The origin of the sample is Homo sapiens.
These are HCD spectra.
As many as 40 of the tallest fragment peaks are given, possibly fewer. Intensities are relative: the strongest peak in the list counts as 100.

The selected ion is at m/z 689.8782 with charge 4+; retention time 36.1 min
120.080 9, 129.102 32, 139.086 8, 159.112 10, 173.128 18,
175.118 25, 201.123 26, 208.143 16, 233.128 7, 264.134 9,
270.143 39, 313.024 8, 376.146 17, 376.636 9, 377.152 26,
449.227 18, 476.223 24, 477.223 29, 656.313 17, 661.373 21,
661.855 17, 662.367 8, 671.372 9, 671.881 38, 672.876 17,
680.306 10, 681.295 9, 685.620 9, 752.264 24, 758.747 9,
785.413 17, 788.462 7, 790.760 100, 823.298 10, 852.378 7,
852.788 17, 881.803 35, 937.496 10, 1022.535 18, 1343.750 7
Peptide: ISSVPTKGLSSDNKPMVNLDKLKER
Match confidence: strong
Alternatives: none close
Formula: C118H206N34O39S
Monoisotopic mass: 2755.4902 Da
Precursor mass error: -2.4 ppm
Bonds covered: 8 of 24
Source protein: SAP domain-containing ribonucleoprotein (SARNP, P82979)
Organism: Homo sapiens
Neutral mass: 2755.484 Da
Peak annotations: a(2) 173.128, y(1) 175.118, b(2) 201.123, b(3)-H2O 270.143, y(11)++ 671.881, prec-NH3++++ 685.620, y(6) 788.462, y(21)+++ 790.760, y(23)+++ 852.788, y(24)+++ 881.803, y(16)++ 937.496, y(18)++ 1022.535